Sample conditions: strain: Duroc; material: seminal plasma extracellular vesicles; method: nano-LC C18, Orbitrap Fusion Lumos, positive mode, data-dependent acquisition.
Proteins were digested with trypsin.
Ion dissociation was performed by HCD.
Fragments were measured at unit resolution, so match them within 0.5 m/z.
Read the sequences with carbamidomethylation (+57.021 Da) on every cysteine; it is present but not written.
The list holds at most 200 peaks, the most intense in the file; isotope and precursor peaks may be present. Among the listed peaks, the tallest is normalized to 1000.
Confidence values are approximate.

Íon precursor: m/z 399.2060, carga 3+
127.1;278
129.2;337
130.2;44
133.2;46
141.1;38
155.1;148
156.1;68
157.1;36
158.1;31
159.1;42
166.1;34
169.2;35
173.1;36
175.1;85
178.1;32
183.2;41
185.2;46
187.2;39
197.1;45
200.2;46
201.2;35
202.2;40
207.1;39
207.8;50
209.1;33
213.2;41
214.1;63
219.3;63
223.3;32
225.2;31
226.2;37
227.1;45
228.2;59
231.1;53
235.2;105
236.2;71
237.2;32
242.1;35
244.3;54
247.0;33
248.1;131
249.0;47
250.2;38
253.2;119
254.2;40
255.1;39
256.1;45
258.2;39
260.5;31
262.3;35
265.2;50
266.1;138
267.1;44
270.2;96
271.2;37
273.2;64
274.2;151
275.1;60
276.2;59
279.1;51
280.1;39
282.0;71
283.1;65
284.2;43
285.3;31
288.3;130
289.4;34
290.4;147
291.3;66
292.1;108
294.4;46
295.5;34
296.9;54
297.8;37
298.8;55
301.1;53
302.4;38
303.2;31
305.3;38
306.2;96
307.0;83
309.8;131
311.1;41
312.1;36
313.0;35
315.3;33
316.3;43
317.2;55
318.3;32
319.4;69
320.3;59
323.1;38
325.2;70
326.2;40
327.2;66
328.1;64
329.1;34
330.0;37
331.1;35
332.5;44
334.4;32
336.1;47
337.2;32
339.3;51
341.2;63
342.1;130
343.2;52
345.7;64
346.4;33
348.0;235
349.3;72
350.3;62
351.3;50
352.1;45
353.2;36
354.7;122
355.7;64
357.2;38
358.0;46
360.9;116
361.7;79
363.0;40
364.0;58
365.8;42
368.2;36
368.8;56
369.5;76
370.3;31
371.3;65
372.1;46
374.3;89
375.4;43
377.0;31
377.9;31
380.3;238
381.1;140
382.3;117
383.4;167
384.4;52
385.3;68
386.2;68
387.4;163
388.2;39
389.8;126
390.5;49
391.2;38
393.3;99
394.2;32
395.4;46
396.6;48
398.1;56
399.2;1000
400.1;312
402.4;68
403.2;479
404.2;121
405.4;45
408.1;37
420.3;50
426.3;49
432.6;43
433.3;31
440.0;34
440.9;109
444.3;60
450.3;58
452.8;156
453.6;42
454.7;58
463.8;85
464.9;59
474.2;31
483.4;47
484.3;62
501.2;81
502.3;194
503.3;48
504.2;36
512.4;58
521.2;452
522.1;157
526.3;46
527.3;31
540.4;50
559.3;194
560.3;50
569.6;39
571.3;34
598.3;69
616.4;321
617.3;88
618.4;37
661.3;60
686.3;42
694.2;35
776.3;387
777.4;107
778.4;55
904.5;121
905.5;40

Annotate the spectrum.
  403.2 y3+
  521.2 y9++
  776.3 y7+
  616.4 y6+
  127.1 a2+
  348.0 b7++ or y9+++
  559.3 y5+
  502.3 y4+
  452.8 y8++
  155.1 b2+
  404.2 y3+ isotope
  904.5 y8+
  292.1 b3+
  777.4 y7+ isotope
  617.3 y6+ isotope
  319.4 b6++
  560.3 y5+ isotope
  420.3 b4+
  503.3 y4+ isotope
  905.5 y8+ isotope

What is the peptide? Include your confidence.
#1 GPHKCGGVLRD	99%

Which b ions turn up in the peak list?
b2, b3, b4 and b6.

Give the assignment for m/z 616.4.
You are looking at y6+ at m/z 616.4, which corresponds to the last 6 residues (GGVLRD), charge 1+.

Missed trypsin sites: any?
Cleavage was missed after K4 and R10, for a total of 2.

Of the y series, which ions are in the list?
y3, y4, y5, y6, y7, y8 and y9.